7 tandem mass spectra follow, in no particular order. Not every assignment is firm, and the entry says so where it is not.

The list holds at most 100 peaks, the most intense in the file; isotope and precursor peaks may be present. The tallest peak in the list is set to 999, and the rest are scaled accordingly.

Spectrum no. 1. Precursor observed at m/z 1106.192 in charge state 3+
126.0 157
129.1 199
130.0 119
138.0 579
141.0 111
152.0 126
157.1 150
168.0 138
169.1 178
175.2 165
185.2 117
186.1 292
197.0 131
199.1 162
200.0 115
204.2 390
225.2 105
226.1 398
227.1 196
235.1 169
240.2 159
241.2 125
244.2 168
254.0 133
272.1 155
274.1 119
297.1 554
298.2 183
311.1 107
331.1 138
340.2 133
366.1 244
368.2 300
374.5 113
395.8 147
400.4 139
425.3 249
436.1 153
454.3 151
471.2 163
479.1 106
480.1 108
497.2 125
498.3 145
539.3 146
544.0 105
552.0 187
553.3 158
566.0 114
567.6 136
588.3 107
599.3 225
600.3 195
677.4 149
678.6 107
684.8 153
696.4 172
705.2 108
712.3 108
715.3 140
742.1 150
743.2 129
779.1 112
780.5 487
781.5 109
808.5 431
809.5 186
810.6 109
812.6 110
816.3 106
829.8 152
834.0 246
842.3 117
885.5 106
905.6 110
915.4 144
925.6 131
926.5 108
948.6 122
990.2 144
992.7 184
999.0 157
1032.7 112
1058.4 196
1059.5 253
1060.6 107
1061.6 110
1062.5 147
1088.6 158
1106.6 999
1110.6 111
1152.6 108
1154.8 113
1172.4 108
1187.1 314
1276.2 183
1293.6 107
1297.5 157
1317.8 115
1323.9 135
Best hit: no peptide assigned

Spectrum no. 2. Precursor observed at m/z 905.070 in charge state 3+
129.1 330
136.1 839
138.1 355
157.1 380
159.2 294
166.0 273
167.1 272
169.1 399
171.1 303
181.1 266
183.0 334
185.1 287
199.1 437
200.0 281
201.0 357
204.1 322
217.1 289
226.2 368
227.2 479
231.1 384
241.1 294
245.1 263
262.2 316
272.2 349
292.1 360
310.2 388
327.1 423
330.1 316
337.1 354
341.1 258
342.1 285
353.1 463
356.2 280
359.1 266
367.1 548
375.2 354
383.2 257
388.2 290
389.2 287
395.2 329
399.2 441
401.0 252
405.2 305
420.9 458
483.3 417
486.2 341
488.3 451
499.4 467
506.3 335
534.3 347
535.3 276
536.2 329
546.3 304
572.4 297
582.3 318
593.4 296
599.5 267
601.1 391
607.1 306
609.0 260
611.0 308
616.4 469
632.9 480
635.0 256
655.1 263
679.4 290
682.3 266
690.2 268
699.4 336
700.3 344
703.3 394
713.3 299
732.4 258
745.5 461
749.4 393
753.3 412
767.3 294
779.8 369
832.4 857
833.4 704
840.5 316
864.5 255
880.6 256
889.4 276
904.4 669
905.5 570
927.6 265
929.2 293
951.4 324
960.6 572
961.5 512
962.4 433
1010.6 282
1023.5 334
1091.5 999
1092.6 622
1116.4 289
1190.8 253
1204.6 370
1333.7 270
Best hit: unidentified

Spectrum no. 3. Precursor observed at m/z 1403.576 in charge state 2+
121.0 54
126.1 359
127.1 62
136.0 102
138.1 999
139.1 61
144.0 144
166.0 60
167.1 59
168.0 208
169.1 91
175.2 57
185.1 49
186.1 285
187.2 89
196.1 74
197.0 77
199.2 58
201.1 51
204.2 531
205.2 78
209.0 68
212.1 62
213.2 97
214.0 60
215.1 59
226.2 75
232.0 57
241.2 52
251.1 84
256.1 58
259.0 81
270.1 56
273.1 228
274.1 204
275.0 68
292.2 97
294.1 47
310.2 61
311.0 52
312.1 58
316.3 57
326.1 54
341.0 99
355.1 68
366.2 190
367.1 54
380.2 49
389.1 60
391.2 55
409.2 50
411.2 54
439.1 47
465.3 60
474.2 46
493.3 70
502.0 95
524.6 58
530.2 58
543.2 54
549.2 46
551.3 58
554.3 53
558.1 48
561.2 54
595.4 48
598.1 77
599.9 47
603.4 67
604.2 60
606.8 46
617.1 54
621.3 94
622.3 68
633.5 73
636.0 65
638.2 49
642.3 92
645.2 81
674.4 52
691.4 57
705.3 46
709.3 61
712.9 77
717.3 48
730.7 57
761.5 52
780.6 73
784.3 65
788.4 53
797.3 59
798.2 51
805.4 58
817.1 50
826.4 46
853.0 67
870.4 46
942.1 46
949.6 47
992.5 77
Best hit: unassigned

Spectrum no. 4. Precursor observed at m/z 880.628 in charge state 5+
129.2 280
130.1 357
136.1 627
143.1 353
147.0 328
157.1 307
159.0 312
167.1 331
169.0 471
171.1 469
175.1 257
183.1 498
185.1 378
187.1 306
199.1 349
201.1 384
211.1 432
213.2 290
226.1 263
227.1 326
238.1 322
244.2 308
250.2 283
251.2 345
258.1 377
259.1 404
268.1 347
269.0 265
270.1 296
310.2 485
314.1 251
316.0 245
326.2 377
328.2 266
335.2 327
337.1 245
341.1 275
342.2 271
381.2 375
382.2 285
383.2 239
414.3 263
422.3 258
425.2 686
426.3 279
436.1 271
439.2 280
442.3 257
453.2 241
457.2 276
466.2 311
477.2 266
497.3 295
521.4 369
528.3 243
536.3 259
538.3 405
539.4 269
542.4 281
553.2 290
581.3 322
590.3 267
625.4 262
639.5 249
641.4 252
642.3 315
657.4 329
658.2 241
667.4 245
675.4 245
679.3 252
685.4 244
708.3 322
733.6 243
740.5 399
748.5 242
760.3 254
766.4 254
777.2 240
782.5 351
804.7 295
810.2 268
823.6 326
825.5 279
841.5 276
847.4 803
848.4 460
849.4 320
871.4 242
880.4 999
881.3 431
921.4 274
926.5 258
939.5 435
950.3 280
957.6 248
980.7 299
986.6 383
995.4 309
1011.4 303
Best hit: none found

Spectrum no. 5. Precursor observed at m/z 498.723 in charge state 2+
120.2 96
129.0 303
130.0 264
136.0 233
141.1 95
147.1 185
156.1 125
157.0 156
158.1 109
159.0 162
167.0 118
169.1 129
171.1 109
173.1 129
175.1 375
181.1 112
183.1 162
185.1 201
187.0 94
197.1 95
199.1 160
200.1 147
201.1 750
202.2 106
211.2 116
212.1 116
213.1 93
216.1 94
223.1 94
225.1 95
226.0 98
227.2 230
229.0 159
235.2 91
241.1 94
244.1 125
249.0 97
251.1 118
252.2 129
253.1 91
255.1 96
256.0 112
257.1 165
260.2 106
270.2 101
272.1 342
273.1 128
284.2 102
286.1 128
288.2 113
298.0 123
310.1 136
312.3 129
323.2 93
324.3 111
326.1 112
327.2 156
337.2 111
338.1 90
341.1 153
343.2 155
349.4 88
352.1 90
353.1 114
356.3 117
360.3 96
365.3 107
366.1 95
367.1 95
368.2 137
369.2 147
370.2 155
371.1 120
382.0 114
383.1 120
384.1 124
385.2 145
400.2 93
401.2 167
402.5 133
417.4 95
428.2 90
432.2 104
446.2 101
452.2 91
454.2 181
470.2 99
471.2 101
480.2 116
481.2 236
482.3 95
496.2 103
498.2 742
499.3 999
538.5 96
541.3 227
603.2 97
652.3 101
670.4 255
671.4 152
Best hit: unassigned

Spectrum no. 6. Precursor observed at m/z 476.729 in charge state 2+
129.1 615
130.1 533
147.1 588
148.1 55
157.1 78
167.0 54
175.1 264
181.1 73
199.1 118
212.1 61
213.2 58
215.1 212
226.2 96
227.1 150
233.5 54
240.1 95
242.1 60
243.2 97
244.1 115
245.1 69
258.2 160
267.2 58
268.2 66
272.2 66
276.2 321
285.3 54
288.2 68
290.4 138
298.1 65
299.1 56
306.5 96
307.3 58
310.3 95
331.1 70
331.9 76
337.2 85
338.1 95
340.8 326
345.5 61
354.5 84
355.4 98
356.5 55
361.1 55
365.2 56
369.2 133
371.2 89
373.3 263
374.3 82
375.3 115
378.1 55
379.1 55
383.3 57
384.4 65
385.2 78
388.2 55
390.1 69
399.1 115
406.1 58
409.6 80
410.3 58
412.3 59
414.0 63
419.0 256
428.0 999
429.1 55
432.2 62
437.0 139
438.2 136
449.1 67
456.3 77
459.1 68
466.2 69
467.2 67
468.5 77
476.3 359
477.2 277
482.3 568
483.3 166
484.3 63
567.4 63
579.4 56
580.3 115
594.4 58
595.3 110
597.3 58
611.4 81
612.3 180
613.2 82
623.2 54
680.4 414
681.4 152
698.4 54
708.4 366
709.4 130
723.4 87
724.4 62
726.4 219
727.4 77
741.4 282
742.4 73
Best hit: none found

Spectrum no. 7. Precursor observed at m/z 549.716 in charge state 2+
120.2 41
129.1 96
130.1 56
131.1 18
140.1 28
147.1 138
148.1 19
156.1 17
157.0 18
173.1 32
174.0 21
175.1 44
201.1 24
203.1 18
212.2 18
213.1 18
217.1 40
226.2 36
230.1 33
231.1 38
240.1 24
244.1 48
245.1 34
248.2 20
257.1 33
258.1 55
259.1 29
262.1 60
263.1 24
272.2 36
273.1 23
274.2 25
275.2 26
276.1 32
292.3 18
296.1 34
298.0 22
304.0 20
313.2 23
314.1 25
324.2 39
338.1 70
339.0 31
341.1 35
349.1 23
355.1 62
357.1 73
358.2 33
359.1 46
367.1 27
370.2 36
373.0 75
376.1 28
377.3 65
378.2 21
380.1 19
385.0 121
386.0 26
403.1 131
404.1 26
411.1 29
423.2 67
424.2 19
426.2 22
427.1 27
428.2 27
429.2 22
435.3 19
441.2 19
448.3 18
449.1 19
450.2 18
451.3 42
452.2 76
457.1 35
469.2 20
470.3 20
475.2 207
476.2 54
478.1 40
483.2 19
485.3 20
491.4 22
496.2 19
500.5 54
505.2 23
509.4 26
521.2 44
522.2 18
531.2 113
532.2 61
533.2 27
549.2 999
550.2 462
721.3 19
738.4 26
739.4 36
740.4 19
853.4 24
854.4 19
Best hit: no confident match

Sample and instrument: The sample was sourced from Mus musculus. MS used: Orbitrap Fusion Lumos. Fragment m/z values are accurate only to about 0.5.